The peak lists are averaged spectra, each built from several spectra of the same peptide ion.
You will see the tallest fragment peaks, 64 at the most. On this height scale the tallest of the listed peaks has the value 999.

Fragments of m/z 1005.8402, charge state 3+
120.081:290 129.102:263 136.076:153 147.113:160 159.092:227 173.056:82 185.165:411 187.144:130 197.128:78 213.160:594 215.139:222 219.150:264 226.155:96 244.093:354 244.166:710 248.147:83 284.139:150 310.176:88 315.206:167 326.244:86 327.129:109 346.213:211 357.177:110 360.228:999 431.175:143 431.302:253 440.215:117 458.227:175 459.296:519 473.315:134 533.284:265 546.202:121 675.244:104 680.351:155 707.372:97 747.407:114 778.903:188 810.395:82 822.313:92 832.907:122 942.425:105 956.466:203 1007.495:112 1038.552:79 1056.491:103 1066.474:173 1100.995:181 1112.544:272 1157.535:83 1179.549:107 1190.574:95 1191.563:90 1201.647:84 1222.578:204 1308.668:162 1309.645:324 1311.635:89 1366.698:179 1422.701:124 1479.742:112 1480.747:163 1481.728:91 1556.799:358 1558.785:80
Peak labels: 147.113 = y1 +K, 244.166 = y2 +P, 707.372 = y6, 1422.701 = y13, 1007.495 = y18^2+, 1222.578 = y21^2+ +PWM[+15.9949], 213.160 = b2 +IV, 360.228 = b3 +F, 459.296 = b4 +V, 129.102 = y1-H2O, 226.155 = y2-H2O, 1190.574 = y21-CH4SO^2+, 185.165 = a2, 431.302 = a4, 173.056 = internal GD, 284.139 = internal PW, 346.213 = internal VFV, 431.175 = internal PWM[+15.9949], 546.202 = internal PWM[+15.9949]D, 675.244 = internal PWM[+15.9949]DE, 822.313 = internal PWM[+15.9949]DEF, 120.081 = F immonium, 136.076 = Y immonium, 159.092 = W immonium
Matches:
1. IVFVIPWM[+15.9949]DEFSIIGTTDVEYKGDPK: high, 90%
Modified residues: oxidation on M8; Chemical formula: C141H211N29O42S; Calculated monoisotopic mass: 3014.4987 Da; Bond coverage: 9 of 25; From protein: Aerobic glycerol-3-phosphate dehydrogenase (glpD, P13035); Location: 255-280; Organism: Escherichia coli

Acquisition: The sample comes from Escherichia coli. Ion dissociation was performed by HCD.